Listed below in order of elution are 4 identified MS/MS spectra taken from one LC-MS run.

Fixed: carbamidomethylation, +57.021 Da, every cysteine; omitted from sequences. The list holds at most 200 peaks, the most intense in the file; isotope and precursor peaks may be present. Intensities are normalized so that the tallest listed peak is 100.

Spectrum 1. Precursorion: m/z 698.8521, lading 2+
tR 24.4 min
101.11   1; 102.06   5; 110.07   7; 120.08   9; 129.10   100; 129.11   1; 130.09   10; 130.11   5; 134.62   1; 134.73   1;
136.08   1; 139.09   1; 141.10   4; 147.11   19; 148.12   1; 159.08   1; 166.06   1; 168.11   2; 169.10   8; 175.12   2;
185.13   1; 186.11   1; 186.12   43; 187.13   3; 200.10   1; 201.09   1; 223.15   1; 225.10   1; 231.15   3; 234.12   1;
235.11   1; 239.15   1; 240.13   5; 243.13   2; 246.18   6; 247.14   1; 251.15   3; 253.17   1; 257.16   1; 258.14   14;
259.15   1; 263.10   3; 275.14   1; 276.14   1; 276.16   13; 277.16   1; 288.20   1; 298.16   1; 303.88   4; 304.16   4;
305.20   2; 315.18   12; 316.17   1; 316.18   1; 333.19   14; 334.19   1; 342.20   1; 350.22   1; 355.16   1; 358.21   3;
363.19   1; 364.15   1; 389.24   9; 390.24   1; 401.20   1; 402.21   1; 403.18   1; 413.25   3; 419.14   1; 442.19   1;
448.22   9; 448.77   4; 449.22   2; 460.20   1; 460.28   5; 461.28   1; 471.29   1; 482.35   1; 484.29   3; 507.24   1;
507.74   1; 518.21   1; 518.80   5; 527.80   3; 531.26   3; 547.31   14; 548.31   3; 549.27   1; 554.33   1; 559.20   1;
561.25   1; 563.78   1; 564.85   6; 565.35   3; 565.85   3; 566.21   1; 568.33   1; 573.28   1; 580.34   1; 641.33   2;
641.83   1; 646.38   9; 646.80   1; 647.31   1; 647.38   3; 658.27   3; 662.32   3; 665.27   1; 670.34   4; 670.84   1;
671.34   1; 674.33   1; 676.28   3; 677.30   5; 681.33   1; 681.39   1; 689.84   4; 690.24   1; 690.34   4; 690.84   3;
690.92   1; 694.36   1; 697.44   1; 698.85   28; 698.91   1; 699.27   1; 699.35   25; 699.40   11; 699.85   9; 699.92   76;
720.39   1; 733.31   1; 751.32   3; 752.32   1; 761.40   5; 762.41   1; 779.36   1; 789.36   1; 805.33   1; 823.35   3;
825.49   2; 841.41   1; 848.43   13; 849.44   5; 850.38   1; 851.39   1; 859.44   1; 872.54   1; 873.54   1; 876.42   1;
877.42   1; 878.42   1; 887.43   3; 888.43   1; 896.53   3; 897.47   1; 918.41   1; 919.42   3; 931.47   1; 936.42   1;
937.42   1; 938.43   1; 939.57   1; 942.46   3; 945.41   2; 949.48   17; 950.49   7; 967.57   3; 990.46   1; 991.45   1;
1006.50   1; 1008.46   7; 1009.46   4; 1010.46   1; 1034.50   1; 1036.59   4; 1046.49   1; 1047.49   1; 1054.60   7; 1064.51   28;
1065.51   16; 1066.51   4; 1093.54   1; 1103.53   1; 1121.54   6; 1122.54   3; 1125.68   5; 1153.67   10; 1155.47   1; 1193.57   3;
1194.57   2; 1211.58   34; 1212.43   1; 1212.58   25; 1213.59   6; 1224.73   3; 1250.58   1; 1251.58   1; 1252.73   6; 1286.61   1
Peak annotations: y1 +K 147.11, y2 +E 276.16, y3 +I 389.24, y4 +A 460.28, y5 +S 547.31, y6 +V 646.38, y7 +D 761.40, y8 +S 848.43, y9 +T 949.48, y10 +N(deam) 1064.51, y11 +F 1211.58, y12++ +K 670.34, b2 +GK 186.12, b3 +F 333.19, b4 +N(deam) 448.22, b5 +T 549.27, b7 +SD 751.32, b9 +VS 937.42, b10 +A 1008.46, b11 +I 1121.54, b12 +E 1250.58, y1-H2O 129.10, y1-NH3 130.09, y2-H2O 258.14, y9-H2O 931.47, y10-H2O 1046.49, y11-H2O 1193.57, b2-H2O 168.11, b2-NH3 169.10, b3-H2O 315.18, b3-NH3 316.17, b5-H2O 531.26, b7-H2O 733.31, b9-H2O 919.42, b10-H2O 990.46, b11-H2O 1103.53, a3 305.20, parent-H2O++ 689.84, parent++ 698.85, int. SA 159.08, int. AI 185.13, int. FN(deam)-CO 235.11, int. IE 243.13, int. FN(deam) 263.10, int. FN(deam)T 364.15, int. SAIE 401.20, int. TSDV 403.18, int. N(deam)TSD 419.14, imm(K) 101.11, imm(E) 102.06, imm(F) 120.08, y1-H2O isotope 130.11, y1 isotope 148.12, b2 isotope 187.13, y2-H2O isotope 259.15, y2 isotope 277.16, b3-H2O isotope 316.18, b3 isotope 334.19, y3 isotope 390.24, b4 isotope 449.22, y4 isotope 461.28, y5 isotope 548.31, y6 isotope 647.38, y12++ isotope 670.84, parent-H2O++ isotope 690.34, parent-H2O++ 2nd isotope 690.84, parent++ isotope 699.35, parent++ 2nd isotope 699.85, b7 isotope 752.32, y7 isotope 762.41, y8 isotope 849.44, b9 isotope 938.43, y9 isotope 950.49, b10-H2O isotope 991.45, b10 isotope 1009.46, b10 2nd isotope 1010.46, y10-H2O isotope 1047.49, y10 isotope 1065.51, y10 2nd isotope 1066.51, b11 isotope 1122.54, y11-H2O isotope 1194.57, y11 isotope 1212.58, y11 2nd isotope 1213.59, b12 isotope 1251.58
Candidates, best first:
#1 GKFN(deam)TSDVSAIEK | 99%

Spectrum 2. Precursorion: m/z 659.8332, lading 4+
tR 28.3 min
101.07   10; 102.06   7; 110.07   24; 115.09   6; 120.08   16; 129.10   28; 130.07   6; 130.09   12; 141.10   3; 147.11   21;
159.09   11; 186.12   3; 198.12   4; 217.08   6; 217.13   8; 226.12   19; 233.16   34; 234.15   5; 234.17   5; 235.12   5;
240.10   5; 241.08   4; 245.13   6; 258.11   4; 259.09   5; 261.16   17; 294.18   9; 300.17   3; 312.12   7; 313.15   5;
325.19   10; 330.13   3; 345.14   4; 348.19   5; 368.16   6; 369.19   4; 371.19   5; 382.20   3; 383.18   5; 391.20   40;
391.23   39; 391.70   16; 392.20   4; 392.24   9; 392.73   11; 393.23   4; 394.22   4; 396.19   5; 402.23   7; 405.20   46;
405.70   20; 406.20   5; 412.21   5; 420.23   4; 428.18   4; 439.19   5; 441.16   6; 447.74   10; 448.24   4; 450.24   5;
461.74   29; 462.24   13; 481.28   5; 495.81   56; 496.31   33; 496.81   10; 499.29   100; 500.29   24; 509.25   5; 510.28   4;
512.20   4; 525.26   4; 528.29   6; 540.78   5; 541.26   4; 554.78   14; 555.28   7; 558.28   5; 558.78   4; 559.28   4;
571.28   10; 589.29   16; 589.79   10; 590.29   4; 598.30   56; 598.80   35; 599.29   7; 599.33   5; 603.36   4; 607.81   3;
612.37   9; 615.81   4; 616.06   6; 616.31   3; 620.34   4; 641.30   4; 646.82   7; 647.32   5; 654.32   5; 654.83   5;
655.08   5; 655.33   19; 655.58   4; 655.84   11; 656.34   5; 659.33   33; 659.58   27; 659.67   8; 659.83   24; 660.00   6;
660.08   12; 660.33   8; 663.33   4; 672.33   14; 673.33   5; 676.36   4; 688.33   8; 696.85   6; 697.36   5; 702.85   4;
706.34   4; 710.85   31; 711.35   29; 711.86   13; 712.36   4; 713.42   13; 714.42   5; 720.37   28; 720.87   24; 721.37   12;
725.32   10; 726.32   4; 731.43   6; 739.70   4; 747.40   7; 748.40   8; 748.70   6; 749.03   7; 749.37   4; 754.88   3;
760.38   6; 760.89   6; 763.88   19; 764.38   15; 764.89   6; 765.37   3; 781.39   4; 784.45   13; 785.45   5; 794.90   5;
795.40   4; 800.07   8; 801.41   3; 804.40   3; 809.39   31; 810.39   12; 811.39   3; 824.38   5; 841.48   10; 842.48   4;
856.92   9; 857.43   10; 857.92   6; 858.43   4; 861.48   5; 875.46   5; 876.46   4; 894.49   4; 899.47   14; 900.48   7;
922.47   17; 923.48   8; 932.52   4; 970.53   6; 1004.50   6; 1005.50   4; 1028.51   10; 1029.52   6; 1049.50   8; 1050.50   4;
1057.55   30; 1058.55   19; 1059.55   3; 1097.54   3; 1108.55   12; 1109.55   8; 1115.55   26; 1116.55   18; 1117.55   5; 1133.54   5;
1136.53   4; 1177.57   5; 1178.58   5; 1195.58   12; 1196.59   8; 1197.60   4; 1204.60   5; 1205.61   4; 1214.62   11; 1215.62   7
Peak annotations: y1 +K 147.11, y2 +F 294.18, y3 +P 391.23, y4 +H 528.29, y5 +A 599.33, y5++ 300.17, y7 +GK 784.45, y7++ 392.73, y8 +D 899.47, y8++ 450.24, y9 +E 1028.51, y10 +S 1115.55, y10++ 558.28, y11 +V 1214.62, y11++ 607.81, y13++ +PQ 720.37, y14++ +S 763.88, y15++ +W 856.92, b5 571.28, b6 +T 672.33, b7 +H 809.39, b7++ 405.20, b8 +L 922.47, b8++ 461.74, b9 +W 1108.55, b9++ 554.78, b10 +S 1195.58, b10++ 598.30, b11++ +P 646.82, b12++ +Q 710.85, b13++ +V 760.38, b20+++ 748.70, y1-H2O 129.10, y1-NH3 130.09, y4-H2O 510.28, y10-H2O 1097.54, y12-NH3++ 663.33, y14-H2O++ 754.88, b6-H2O 654.32, b7-H2O++ 396.19, b10-H2O 1177.57, b10-H2O++ 589.29, b14-H2O++ 794.90, a7 781.39, parent-NH3++++ 655.08, parent++++ 659.33, int. GK 186.12, int. PQ-CO 198.12, int. SE 217.08, int. PF-CO 217.13, int. PQ 226.12, int. HP 235.12, int. PF 245.13, int. SPQ 313.15, int. PQV 325.19, int. ETH 368.16, int. GKAH 394.22, imm(Q) 101.07, imm(E) 102.06, imm(H) 110.07, imm(F) 120.08, imm(W) 159.09, y3 isotope 392.24, y7++ isotope 393.23, b7++ isotope 405.70, b7++ 2nd isotope 406.20, b8++ isotope 462.24, b9++ isotope 555.28, y10++ isotope 558.78, y10++ 2nd isotope 559.28, b10-H2O++ isotope 589.79, b10-H2O++ 2nd isotope 590.29, b10++ isotope 598.80, b10++ 2nd isotope 599.29, parent-NH3++++ isotope 655.33, parent++++ isotope 659.58, parent++++ 2nd isotope 659.83, parent++++ 3rd isotope 660.08, b6 isotope 673.33, b12++ isotope 711.35, b12++ 2nd isotope 711.86, b12++ 3rd isotope 712.36, y13++ isotope 720.87, y13++ 2nd isotope 721.37, b20+++ isotope 749.03, b20+++ 2nd isotope 749.37, b13++ isotope 760.89, y14++ isotope 764.38, y14++ 2nd isotope 764.89, y7 isotope 785.45, b14-H2O++ isotope 795.40, b7 isotope 810.39, b7 2nd isotope 811.39, y15++ isotope 857.43, y15++ 2nd isotope 857.92, y15++ 3rd isotope 858.43, y8 isotope 900.48, b8 isotope 923.48, y9 isotope 1029.52, b9 isotope 1109.55, y10 isotope 1116.55, y10 2nd isotope 1117.55, b10-H2O isotope 1178.58, b10 isotope 1196.59, b10 2nd isotope 1197.60, y11 isotope 1215.62
Candidates, best first:
#1 IDRGETHLWSPQVSEDGKAHPFK as its M+2 isotope | 99%

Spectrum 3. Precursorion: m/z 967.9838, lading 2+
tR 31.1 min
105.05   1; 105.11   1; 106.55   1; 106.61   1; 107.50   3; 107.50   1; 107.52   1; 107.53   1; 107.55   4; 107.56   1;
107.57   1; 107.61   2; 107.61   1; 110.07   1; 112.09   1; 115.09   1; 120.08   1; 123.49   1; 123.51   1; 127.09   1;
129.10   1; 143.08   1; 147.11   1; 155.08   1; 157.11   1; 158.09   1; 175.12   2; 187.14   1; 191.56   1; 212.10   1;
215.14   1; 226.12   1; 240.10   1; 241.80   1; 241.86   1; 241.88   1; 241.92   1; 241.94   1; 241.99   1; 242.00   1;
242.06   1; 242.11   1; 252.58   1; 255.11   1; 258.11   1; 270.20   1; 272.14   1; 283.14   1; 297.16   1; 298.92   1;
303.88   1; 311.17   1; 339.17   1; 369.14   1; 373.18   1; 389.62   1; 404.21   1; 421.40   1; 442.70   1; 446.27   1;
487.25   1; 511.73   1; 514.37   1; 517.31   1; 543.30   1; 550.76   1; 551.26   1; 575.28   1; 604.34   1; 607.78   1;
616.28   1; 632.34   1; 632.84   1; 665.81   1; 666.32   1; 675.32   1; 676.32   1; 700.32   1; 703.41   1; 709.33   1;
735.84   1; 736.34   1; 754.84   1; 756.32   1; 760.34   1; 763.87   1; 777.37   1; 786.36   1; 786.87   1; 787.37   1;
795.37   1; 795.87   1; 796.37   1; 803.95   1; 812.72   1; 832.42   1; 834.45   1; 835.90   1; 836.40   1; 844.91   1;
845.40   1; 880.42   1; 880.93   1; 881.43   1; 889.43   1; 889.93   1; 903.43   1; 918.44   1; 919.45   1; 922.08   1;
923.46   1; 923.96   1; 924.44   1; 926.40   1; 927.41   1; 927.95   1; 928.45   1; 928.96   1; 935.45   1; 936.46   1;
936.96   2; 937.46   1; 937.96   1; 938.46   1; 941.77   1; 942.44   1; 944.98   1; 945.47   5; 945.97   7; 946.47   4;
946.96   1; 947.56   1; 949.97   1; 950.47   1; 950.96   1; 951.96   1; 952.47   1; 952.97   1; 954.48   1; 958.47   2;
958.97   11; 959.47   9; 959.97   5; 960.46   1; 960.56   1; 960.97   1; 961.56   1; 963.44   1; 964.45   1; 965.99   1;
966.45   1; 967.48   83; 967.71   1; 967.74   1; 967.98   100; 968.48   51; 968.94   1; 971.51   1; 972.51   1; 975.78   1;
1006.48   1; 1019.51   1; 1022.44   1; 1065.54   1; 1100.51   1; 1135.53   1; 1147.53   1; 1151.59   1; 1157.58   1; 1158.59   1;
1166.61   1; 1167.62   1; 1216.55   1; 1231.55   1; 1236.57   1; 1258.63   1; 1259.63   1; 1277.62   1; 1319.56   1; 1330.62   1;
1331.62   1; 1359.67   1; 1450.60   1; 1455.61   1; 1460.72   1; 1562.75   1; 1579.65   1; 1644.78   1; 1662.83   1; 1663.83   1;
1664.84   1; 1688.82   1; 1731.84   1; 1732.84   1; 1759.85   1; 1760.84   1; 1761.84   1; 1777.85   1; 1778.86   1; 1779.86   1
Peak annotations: y1 +R 175.12, y4 +TVA 446.27, y5 +A 517.31, y6 +S 604.34, y7 +V 703.41, y8 +M 834.45, y9 +H 971.51, y10 +W 1157.58, y11 +T 1258.63, y12 +T 1359.67, y13 +T 1460.72, y15 +TT 1662.83, y16 +D 1777.85, y16++ 889.43, b2 +RD 272.14, b3 +T 373.18, b5 +TT 575.28, b7 +TT 777.37, b8 +W 963.44, b9 +H 1100.51, b9++ 550.76, b10 +M 1231.55, b10++ 616.28, b11 +V 1330.62, b11++ 665.81, b12++ +S 709.33, b14++ +AT 795.37, b15 +V 1688.82, b15++ 844.91, b16 +A 1759.85, b16++ 880.42, y1-H2O 157.11, y1-NH3 158.09, y9-NH3 954.48, y16-NH3 1760.84, b2-NH3 255.11, b7-NH3 760.34, b12-H2O++ 700.32, b13-H2O++ 735.84, b13-NH3++ 736.34, b14-H2O++ 786.36, b15-H2O++ 835.90, a8 935.45, a16 1731.84, parent-H2O++ 958.47, parent-NH3++ 958.97, parent++ 967.48, imm(H) 110.07, imm(R-NH3) 112.09, b9++ isotope 551.26, b11++ isotope 666.32, b14-H2O++ isotope 786.87, b14-H2O++ 2nd isotope 787.37, b14++ isotope 795.87, b14++ 2nd isotope 796.37, b15-H2O++ isotope 836.40, b16++ isotope 880.93, b16++ 2nd isotope 881.43, y16++ isotope 889.93, parent-NH3++ isotope 959.47, parent-NH3++ 2nd isotope 959.97, parent-NH3++ 3rd isotope 960.46, b8 isotope 964.45, parent++ isotope 967.98, parent++ 2nd isotope 968.48, y9 isotope 972.51, y10 isotope 1158.59, y11 isotope 1259.63, b11 isotope 1331.62, y15 isotope 1663.83, y15 2nd isotope 1664.84, a16 isotope 1732.84, y16-NH3 isotope 1761.84, y16 isotope 1778.86, y16 2nd isotope 1779.86
Candidates, best first:
#1 RDTTTTTWHMVSATVAR as its M+1 isotope | 99%

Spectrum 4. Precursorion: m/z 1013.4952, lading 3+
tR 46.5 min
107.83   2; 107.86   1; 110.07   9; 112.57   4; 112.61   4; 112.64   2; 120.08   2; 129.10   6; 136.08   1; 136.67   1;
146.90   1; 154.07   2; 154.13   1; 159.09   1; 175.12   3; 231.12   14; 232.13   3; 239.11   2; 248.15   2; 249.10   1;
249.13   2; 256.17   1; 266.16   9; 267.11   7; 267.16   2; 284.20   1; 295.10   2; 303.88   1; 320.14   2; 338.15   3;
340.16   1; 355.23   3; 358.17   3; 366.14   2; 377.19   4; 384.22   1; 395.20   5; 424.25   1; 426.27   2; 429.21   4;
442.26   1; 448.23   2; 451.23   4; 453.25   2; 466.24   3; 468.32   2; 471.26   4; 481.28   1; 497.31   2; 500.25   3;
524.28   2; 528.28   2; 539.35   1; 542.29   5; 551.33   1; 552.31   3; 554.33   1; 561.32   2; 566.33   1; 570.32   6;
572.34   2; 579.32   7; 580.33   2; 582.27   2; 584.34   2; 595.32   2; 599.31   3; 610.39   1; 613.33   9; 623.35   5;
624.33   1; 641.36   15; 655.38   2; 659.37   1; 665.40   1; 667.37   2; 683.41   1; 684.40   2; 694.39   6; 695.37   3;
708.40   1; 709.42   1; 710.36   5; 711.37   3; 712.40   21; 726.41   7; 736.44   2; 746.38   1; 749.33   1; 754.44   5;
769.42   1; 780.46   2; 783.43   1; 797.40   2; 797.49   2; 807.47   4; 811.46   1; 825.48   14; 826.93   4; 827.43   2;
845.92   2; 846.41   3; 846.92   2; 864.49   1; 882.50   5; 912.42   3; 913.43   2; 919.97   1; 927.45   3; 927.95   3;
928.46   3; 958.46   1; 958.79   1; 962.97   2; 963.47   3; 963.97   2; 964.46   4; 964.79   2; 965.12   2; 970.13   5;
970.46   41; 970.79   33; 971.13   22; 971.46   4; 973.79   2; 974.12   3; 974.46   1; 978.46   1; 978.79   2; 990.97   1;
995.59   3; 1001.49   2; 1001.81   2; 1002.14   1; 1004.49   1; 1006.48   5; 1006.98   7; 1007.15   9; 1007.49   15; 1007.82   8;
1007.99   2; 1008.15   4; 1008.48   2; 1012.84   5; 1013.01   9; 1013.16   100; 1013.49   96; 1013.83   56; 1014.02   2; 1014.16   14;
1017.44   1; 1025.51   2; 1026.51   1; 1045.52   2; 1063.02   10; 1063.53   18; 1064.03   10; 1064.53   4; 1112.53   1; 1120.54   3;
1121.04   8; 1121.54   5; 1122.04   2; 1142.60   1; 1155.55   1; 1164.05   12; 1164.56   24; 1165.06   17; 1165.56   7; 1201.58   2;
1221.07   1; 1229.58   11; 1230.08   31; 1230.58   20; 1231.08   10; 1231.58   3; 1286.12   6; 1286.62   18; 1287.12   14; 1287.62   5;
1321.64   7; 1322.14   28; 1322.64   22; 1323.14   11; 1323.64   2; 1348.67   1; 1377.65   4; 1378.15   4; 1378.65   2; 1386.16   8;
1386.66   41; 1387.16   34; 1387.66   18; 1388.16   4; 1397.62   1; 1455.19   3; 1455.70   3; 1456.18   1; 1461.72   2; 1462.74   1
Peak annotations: y1 +R 175.12, y6 749.33, y16++ 927.45, y17++ +A 962.97, y18++ +S 1006.48, y19++ +L 1063.02, y20++ +D 1120.54, y21++ +S 1164.05, y22++ +M 1229.58, y23++ +L 1286.12, y24++ +A 1321.64, y25++ +E 1386.16, y26+++ +H 970.13, b2 +KH 266.16, b3 +E 395.20, b4 +A 466.24, b5 +L 579.32, b6 +M 710.36, b7 +S 797.40, b8 +D 912.42, b9 +L 1025.51, b16++ 845.92, y4-NH3++ 267.11, y10-NH3 1201.58, y21-NH3++ 1155.55, y22-NH3++ 1221.07, y25-NH3++ 1377.65, b2-H2O 248.15, b2-NH3 249.13, b3-H2O 377.19, b4-H2O 448.23, b5-H2O 561.32, a5 551.33, parent-NH3+++ 1007.15, int. HEA-H2O 320.14, int. HEA 338.15, int. IQAL 426.27, int. HEAL 451.23, imm(H) 110.07, imm(Y) 136.08, b2 isotope 267.16, b5 isotope 580.33, b6 isotope 711.37, b16++ isotope 846.41, b16++ 2nd isotope 846.92, b8 isotope 913.43, y16++ isotope 927.95, y16++ 2nd isotope 928.46, y17++ isotope 963.47, y17++ 2nd isotope 963.97, y26+++ isotope 970.46, y26+++ 2nd isotope 970.79, y26+++ 3rd isotope 971.13, y18++ isotope 1006.98, parent-NH3+++ isotope 1007.49, parent-NH3+++ 2nd isotope 1007.82, parent-NH3+++ 3rd isotope 1008.15, b9 isotope 1026.51, y19++ isotope 1063.53, y19++ 2nd isotope 1064.03, y19++ 3rd isotope 1064.53, y20++ isotope 1121.04, y20++ 2nd isotope 1121.54, y20++ 3rd isotope 1122.04, y21++ isotope 1164.56, y21++ 2nd isotope 1165.06, y21++ 3rd isotope 1165.56, y22++ isotope 1230.08, y22++ 2nd isotope 1230.58, y22++ 3rd isotope 1231.08, y23++ isotope 1286.62, y23++ 2nd isotope 1287.12, y23++ 3rd isotope 1287.62, y24++ isotope 1322.14, y24++ 2nd isotope 1322.64, y24++ 3rd isotope 1323.14, y25-NH3++ isotope 1378.15, y25-NH3++ 2nd isotope 1378.65, y25++ isotope 1386.66, y25++ 2nd isotope 1387.16, y25++ 3rd isotope 1387.66
Candidates, best first:
#1 KHEALMSDLSAYGSSIQALREQAQSCR as its M+2 isotope | 90%

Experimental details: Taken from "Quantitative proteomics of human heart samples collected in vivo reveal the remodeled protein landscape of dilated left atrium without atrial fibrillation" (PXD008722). The sample under study is from Homo sapiens. Enzymatic digestion was performed using trypsin. Spectra were recorded on Q Exactive using HCD fragmentation.